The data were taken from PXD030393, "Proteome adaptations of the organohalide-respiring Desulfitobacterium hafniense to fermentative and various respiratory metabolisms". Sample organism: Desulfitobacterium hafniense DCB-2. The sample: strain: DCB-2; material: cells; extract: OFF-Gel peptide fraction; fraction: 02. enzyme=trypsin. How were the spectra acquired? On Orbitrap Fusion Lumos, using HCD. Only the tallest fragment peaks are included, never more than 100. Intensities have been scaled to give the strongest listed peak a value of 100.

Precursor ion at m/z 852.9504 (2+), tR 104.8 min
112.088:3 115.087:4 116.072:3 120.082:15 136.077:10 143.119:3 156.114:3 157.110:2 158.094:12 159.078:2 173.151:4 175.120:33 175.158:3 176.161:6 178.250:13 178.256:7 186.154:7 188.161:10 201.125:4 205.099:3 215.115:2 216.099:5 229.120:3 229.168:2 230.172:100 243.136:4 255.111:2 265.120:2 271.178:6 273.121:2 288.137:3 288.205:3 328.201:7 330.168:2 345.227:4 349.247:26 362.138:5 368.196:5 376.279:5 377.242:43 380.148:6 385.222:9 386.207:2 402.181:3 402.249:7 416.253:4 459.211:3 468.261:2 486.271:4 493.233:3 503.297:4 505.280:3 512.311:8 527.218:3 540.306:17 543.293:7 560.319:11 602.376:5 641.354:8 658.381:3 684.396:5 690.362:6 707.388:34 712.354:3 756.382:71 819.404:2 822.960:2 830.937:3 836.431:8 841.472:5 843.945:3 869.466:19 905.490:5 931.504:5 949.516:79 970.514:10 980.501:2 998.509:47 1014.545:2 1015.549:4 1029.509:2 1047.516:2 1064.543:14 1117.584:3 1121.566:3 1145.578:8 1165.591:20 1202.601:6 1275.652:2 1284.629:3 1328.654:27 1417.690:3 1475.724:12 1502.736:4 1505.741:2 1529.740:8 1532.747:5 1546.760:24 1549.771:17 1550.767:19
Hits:
* [TMT6plex]-FYTDLEFGTGGLR, 99%
Mods: a TMT 6/10/11-plex tag on the N-terminus
Elemental formula: C76[13C]4H118N17[15N]O23
Calculated monoisotopic mass: 1703.8722 Da
Intensity explained: 76%
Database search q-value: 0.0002
From protein: Phosphoglucomutase (Dhaf_2815, B8FXC0)
Location: 36-48
Precursor neutral mass: 1703.886 Da
Order not shown by the fragments: none
Explained peaks: 175.12 (y1), 288.21 (y2), 345.23 (y3), 402.25 (y4), 503.30 (y5), 560.32 (y6), 707.39 (y7), 836.43 (y8), 949.52 (y9), 1064.54 (y10), 1165.59 (y11), 1328.65 (y12), 377.24 (b1), 540.31 (b2), 641.35 (b3), 756.38 (b4), 869.47 (b5), 998.51 (b6), 1145.58 (b7), 1202.60 (b8), 1417.69 (b11), 157.11 (y1-H2O), 158.09 (y1-NH3), 271.18 (y2-NH3), 328.20 (y3-NH3), 385.22 (y4-NH3), 486.27 (y5-NH3), 543.29 (y6-NH3), 690.36 (y7-NH3), 819.40 (y8-NH3), 931.50 (y9-H2O), 1047.52 (y10-NH3), 980.50 (b6-H2O), 349.25 (a1), 512.31 (a2), 841.47 (a5), 970.51 (a6), 1117.58 (a7), 843.95 (prec-H2O++), 159.08 (int GT), 201.13 (int DL-CO), 205.10 (int FG), 216.10 (int GTG), 229.12 (int DL), 243.14 (int LE), 265.12 (int YT), 273.12 (int GTGG), 330.17 (int TDL), 362.14 (int YTD-H2O), 380.15 (int YTD), 459.21 (int TDLE), 493.23 (int YTDL), 112.09 (Imm-R-NH3), 120.08 (Imm-F), 136.08 (Imm-Y), 230.17 (tag ion)